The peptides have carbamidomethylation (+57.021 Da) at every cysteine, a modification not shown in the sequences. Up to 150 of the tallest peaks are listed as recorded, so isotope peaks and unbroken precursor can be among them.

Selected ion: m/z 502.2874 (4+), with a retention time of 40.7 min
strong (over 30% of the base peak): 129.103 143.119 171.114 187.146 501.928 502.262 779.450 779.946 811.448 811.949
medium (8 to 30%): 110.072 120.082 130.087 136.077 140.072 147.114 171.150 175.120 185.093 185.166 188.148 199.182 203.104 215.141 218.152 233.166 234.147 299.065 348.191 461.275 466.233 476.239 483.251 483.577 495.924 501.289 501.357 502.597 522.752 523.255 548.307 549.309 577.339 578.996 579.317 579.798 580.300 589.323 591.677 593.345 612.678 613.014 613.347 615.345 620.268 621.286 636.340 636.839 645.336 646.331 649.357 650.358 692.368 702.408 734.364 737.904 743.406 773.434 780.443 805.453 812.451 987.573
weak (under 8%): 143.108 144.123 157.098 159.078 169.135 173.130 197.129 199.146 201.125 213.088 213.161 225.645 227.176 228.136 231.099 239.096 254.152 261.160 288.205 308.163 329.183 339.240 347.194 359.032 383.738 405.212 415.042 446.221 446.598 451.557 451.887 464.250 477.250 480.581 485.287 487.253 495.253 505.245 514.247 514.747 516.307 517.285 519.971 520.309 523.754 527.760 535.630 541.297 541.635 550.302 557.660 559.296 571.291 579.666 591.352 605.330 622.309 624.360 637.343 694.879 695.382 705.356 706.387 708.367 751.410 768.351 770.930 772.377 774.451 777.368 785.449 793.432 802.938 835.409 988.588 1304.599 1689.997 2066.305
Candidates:
1) AVTIFIRGGNKM[+15.9949]IIEEAK: high, 99%
Mods: oxidation on M12 | Chemical formula: C89H152N24O26S | Calculated monoisotopic mass: 2005.1030 Da | Mass error: +8.7 ppm | Cleavages seen: 10 of 17 | From protein: T-complex protein 1 subunit epsilon (CCT5, P48643) | Location: 382-399 | Protein's organism: Homo sapiens | Observed mass: 2005.120 Da | Order taken from the database: A1-V2, I6-M12
Peak assignments: 120.082 [Imm-F] | 129.103 [y1-H2O] | 130.087 [y1-NH3] | 143.119 [a2] | 144.123 [a2 13C] | 147.114 [y1] | 171.114 [b2] | 201.125 [y2-NH3] | 218.152 [y2] | 254.152 [b3-H2O] | 329.183 [y3-H2O] | 347.194 [y3] | 476.239 [y4] | 541.297 [y14³⁺] | 541.635 [y14³⁺ 13C] | 578.996 [y15³⁺] | 589.323 [y5] | 612.678 [y16³⁺] | 613.014 [y16³⁺ 13C] | 613.347 [y16³⁺ 13C2] | 702.408 [y6] | 737.904 [y13²⁺] | 779.450 [y14-CH4SO²⁺] | 779.946 [y14-CH4SO²⁺ 13C] | 780.443 [y14-CH4SO²⁺ 13C2] | 785.449 [y7-CH4SO] | 802.938 [y14-NH3²⁺] | 811.448 [y14²⁺] | 811.949 [y14²⁺ 13C] | 812.451 [y14²⁺ 13C2]

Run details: The sample was obtained from Homo sapiens. Peptides were generated by digestion with trypsin. Which fragmentation method? HCD.